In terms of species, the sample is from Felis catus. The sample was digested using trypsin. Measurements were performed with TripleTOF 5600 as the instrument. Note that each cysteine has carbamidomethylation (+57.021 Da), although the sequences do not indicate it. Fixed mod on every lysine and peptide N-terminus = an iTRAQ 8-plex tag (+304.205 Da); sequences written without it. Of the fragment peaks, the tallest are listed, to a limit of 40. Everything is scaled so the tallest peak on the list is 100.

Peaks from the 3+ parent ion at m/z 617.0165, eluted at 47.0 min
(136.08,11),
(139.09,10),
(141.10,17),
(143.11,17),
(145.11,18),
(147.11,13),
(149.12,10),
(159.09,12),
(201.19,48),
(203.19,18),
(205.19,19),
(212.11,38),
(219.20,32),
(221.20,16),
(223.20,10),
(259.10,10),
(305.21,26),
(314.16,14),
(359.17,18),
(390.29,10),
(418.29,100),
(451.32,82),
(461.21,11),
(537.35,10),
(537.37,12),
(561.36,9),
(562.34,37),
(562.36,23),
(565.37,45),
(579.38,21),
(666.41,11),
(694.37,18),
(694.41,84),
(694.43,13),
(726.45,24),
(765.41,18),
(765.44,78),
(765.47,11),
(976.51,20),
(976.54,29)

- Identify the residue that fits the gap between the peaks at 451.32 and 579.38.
  Difference 128.06, in line with glutamine (Q) (residue mass 128.06).

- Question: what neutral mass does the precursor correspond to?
  Result 1848.028 Da; calc: (m/z − 1.00728) × 3.

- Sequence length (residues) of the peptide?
  10 residues long.

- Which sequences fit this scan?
  1. LFEAPNFFQK | 99%

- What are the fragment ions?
  451.32 is y1; 579.38 is y2; 726.45 is y3; 418.29 is b1; 565.37 is b2; 694.41 is b3; 765.44 is b4; 976.54 is b6; 562.34 is y2-NH3; 390.29 is a1; 537.37 is a2; 666.41 is a3; 305.21 is whole tag

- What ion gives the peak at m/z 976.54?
  For m/z 976.54, the assignment is b6: the first 6 residues (LFEAPN), charge 1+.